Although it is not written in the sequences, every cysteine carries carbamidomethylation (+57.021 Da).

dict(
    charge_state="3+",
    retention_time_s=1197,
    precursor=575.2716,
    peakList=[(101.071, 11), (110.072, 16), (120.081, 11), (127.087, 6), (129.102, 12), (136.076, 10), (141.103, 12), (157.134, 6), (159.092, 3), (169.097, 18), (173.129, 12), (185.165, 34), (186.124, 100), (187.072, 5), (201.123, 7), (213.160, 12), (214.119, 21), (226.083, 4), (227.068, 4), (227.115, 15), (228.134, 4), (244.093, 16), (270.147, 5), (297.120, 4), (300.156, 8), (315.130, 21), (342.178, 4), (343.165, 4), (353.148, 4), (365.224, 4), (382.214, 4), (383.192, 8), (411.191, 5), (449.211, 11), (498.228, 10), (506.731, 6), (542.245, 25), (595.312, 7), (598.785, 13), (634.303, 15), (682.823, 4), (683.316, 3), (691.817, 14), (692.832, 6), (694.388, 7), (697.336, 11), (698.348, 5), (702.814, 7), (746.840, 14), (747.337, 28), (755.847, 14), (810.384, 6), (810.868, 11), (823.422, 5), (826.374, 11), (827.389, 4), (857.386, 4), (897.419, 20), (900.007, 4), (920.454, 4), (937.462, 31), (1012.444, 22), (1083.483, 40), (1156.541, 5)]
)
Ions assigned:
227.115  y2
697.336  y6
826.374  y7
897.419  y8
449.211  y8++
1012.444  y9
506.731  y9++
1083.483  y10
542.245  y10++
598.785  y11++
634.303  y12++
691.817  y13++
755.847  y14++
214.119  b2
342.178  b3
827.389  b8
746.840  y14-H2O++
747.337  y14-NH3++
186.124  a2
187.072  internal-DA
228.134  internal-VQ
244.093  internal-QD
300.156  internal-DAI
315.130  internal-QDA
101.071  imm Q
110.072  imm H
Possible sequences:
1. NVQDAIADAEQRGEHA [0.99]
PTMs: none | Elemental formula: C69H110N24O28 | Theoretical neutral mass: 1722.7921 Da | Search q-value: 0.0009 | Source protein: Keratin, type II cytoskeletal 2 epidermal (KRT2, P35908) | Position in protein: 419-434

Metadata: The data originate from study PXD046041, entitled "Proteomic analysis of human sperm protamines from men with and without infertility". Sample source (organism): Homo sapiens. Conditions of this sample: material: sperm; extract: acid-extracted protamines, gel bands of protamine 1 and 2. Cleavage enzyme: trypsin. For these measurements the instrument was Orbitrap Fusion Lumos.